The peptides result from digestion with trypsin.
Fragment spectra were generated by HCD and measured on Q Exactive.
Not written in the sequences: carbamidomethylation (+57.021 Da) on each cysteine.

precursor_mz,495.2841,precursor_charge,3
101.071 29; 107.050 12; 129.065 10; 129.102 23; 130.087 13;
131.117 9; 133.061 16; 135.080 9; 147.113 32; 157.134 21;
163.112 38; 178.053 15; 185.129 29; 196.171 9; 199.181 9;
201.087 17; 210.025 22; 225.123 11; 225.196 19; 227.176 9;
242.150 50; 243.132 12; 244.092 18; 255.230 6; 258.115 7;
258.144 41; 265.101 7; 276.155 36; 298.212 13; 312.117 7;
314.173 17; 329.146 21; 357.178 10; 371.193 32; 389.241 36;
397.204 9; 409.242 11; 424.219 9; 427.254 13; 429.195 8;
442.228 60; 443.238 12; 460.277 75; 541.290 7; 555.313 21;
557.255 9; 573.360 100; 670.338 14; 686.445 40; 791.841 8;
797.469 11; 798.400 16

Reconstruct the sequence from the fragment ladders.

Since the precursor at m/z 495.2841 has charge 3+, its neutral mass is 1482.830 Da.

Reading the y ions from the C-terminus, with water plus a proton (19.018) as the start:
y1 147.113: +128.095 = K
y2 276.155: +129.042 = E
y3 389.241: +113.086 = L/I
y4 460.277: +71.036 = A
y5 573.360: +113.083 = L/I
y6 686.445: +113.085 = L/I
Last y -> MH+ (whole peptide): 797.39 = a gap, not read here

b series, reading in from the N-terminus, initial value a proton (1.007):
b2 242.150: +241.143 = a gap, perhaps L/I + Q
b3 371.193: +129.043 = E
b4 442.228: +71.035 = A
b5 555.313: +113.085 = L/I
b6 670.338: +115.025 = D
b7 798.400: +128.062 = Q

That gives [241.143]EALDQLLALEK; these steps do not settle the rest. Each L may be isoleucine.

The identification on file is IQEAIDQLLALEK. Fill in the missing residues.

241.143 Da is IQ, whose residues add up to 241.143.
Calculated mass 1482.829 Da; observed 1482.830 Da.

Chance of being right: 99%
Fragment annotation: 101.07 = Q immonium | 129.10 = y_1-18 | 130.09 = y_1-17 | 147.11 = y_1 | 157.13 = internal-AI-28 | 185.13 = internal-AI | 199.18 = internal-LL-28 | 201.09 = internal-EA | 225.12 = b_2-17 | 227.18 = internal-LL | 242.15 = b_2 | 243.13 = internal-LE | 244.09 = internal-DQ | 258.14 = y_2-18 | 276.16 = y_2 | 298.21 = internal-LLA | 314.17 = internal-EAI | 329.15 = internal-QEA | 357.18 = internal-IDQ | 371.19 = b_3 | 389.24 = y_3 | 424.22 = b_4-18 | 427.25 = internal-LALE | 429.20 = internal-EAID | 442.23 = b_4 | 460.28 = y_4 | 555.31 = b_5 | 573.36 = y_5 | 670.34 = b_6 | 686.45 = y_6 | 797.47 = y_7-17 | 798.40 = b_7